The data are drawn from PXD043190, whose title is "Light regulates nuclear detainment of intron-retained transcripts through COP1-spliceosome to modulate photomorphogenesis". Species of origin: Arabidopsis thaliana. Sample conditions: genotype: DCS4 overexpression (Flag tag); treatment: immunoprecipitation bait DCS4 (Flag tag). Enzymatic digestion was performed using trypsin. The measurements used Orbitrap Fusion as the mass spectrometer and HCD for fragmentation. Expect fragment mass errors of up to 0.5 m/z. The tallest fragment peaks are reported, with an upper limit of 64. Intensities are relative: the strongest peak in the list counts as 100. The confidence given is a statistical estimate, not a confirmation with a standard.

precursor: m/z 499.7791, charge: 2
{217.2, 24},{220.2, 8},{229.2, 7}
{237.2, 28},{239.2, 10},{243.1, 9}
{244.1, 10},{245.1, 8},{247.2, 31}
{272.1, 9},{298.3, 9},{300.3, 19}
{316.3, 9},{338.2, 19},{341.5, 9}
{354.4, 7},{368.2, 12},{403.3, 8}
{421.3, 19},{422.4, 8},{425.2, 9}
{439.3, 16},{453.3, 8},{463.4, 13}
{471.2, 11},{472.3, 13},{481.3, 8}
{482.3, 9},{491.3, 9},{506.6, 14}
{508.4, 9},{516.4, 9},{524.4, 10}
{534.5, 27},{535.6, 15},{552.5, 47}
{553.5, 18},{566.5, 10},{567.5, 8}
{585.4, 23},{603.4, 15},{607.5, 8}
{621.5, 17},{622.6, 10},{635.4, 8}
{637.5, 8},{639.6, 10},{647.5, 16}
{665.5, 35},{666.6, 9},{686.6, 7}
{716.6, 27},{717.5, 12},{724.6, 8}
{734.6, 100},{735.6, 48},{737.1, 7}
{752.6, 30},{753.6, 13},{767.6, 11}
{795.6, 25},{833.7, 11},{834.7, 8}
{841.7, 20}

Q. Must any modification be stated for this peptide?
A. No reportable modification.

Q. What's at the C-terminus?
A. The residue is glutamate (E).

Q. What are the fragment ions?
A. y2 +VE (247.2), b2 +VH (237.2), b3 +T (338.2), b4 +T (439.3), b5 +L (552.5), b6 +L (665.5), b7 +S (752.6), y2-H2O (229.2), b4-H2O (421.3), a6 (637.5), b5 isotope (553.5), b6 isotope (666.6), b7 isotope (753.6)

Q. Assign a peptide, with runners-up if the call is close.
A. VHTTLLSVE
Confidence: almost certain, 99%

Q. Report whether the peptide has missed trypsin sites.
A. Missed sites: 0.

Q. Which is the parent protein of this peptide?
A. 26S proteasome non-ATPase regulatory subunit 13 homolog A (RPN9A, Q8RWF0), residues 369 to 377 (other genes whose proteins hold it: 4).

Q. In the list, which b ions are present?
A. b2, b3, b4, b5, b6 and b7.